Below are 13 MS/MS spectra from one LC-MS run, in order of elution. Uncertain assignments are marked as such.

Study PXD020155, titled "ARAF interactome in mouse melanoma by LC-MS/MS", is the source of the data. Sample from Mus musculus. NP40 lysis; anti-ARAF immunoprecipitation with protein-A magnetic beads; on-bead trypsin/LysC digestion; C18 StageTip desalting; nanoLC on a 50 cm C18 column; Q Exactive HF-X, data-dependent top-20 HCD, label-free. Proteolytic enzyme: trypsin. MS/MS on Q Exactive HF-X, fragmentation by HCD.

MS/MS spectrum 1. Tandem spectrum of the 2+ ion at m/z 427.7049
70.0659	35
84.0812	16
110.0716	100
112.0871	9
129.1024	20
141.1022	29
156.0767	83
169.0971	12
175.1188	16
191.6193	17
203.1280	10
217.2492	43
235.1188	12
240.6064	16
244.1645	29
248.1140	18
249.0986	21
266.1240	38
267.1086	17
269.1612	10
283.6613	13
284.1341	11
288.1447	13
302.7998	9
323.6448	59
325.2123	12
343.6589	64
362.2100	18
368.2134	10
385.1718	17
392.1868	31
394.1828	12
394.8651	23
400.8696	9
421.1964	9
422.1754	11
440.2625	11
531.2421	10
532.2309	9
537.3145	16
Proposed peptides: unassigned

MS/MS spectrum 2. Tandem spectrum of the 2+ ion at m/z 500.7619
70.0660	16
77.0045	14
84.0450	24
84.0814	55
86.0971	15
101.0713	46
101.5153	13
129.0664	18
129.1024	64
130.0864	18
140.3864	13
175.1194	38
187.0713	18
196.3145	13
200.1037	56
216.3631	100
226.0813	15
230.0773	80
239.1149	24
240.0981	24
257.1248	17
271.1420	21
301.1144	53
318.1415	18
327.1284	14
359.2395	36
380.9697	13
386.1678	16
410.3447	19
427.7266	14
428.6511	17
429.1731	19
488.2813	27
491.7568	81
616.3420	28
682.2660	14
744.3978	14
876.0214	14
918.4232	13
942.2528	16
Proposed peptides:
1) QQQQEALR - fairly confident, 90%
Modified residues: none
Intensity explained: 36%
Source protein: GRB10-interacting GYF protein 2 (Gigyf2, Q6Y7W8)
Peak annotations: 84.0450 imm. E-H2O, 86.0971 imm. L/I, 101.0713 a_1, 175.1194 y_1, 239.1149 b_2-H2O, 240.0981 b_2-NH3, 257.1248 b_2, 359.2395 y_3, 386.1678 internal QQE, 427.7266 y_7-H2O++, 488.2813 y_4, 491.7568 precursor-H2O++, 616.3420 y_5, 744.3978 y_6

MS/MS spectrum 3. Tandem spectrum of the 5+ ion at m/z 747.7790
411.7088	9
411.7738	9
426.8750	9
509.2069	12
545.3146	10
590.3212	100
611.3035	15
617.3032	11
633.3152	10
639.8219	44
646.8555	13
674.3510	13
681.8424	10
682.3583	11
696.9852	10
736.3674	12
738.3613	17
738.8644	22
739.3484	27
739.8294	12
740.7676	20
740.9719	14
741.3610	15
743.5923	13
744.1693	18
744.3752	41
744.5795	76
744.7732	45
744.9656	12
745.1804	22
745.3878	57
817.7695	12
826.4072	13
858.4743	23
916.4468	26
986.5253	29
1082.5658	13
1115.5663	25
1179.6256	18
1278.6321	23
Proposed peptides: none found

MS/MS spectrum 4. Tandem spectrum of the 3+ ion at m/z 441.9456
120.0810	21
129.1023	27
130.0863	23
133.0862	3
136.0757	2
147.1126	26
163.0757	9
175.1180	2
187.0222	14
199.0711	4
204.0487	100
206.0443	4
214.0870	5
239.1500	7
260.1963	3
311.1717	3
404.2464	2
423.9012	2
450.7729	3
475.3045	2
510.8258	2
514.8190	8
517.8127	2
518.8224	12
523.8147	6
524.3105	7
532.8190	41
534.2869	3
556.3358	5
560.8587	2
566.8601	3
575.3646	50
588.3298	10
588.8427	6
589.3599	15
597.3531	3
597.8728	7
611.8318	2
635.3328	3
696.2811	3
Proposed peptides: unidentified

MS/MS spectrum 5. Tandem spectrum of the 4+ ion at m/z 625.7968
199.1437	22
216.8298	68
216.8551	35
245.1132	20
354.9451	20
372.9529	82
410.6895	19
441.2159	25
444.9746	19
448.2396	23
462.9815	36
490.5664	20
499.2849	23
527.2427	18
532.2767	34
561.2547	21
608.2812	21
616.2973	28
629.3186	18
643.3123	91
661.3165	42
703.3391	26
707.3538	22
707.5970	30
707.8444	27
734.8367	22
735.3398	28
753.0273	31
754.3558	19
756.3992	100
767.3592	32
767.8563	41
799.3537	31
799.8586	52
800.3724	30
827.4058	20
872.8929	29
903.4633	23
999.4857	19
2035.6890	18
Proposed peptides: not identified

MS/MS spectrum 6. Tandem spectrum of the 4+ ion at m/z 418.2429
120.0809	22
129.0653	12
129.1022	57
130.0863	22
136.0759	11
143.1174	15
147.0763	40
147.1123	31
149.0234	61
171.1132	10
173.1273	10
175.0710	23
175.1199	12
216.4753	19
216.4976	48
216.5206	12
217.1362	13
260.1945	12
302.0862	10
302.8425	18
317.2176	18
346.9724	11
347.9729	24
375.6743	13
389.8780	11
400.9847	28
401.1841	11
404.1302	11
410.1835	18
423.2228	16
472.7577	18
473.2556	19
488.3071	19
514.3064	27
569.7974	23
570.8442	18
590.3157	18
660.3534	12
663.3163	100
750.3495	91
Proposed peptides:
1) KGIVQSIVGQGYHRK - leaning, 65%
Peak annotations: 129.1022 y_1-H2O, 130.0863 y_1-NH3, 136.0759 imm. Y, 147.1123 y_1, 423.2228 y_7++, 472.7577 y_8++, 473.2556 y_8++ iso1, 660.3534 y_5

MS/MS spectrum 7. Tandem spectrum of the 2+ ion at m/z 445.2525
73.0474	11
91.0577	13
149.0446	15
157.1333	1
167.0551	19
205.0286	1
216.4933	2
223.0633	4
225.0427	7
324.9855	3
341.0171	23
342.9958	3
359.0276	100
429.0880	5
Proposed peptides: unknown

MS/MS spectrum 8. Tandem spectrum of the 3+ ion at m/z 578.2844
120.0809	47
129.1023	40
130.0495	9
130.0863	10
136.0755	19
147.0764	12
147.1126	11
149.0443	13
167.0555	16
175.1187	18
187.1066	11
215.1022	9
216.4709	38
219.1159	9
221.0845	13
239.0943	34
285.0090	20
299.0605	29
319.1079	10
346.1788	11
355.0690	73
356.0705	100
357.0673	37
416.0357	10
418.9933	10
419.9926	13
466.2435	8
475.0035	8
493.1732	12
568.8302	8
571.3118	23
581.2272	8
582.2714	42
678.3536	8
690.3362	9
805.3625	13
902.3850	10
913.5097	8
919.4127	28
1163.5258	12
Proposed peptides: unknown

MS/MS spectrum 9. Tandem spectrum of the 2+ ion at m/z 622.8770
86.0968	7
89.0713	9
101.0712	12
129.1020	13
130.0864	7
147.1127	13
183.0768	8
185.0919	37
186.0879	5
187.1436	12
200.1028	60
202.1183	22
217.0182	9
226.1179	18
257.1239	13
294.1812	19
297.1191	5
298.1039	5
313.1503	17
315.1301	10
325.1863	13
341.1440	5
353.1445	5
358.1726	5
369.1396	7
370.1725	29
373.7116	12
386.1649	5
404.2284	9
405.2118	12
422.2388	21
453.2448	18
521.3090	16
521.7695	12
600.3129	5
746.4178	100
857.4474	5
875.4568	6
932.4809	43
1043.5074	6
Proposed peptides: no confident match

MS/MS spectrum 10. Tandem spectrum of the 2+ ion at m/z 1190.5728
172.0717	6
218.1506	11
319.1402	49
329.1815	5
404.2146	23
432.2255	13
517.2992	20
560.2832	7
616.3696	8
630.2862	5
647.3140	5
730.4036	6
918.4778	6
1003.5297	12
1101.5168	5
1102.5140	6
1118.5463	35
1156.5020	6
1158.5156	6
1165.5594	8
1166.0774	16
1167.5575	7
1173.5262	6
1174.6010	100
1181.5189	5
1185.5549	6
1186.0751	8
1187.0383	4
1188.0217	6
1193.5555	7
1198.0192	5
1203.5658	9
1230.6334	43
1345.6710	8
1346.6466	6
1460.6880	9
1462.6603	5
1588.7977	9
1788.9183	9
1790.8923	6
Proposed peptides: unassigned

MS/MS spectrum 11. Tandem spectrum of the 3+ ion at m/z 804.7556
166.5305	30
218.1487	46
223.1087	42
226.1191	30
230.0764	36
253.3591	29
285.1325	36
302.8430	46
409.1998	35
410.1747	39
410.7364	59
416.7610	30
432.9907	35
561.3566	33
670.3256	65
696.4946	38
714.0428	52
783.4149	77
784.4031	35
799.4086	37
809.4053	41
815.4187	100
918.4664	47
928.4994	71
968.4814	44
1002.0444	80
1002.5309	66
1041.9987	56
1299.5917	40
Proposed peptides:
1) SGQHFLIPQRADSSLDLSELAK - tentative, 60%
Peak annotations: 218.1487 y_2, 410.1747 b_4, 670.3256 b_6, 714.0428 y_19+++, 783.4149 b_7, 815.4187 y_15++, 928.4994 y_17++, 968.4814 b_18-NH3++, 1002.0444 y_18++

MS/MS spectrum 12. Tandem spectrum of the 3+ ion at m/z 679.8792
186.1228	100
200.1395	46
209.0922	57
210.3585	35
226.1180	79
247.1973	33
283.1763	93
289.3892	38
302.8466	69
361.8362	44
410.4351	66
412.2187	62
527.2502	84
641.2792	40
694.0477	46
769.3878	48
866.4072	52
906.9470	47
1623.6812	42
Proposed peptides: unassigned

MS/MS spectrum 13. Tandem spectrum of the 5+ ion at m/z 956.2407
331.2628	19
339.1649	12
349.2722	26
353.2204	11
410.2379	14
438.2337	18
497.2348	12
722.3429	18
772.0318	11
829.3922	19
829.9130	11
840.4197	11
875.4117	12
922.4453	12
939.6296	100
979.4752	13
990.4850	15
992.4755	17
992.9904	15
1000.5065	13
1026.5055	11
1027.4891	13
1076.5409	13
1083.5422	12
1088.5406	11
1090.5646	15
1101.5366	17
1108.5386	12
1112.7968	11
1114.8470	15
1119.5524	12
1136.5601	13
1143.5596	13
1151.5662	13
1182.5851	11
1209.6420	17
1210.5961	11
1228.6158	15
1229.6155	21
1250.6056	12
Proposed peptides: not identified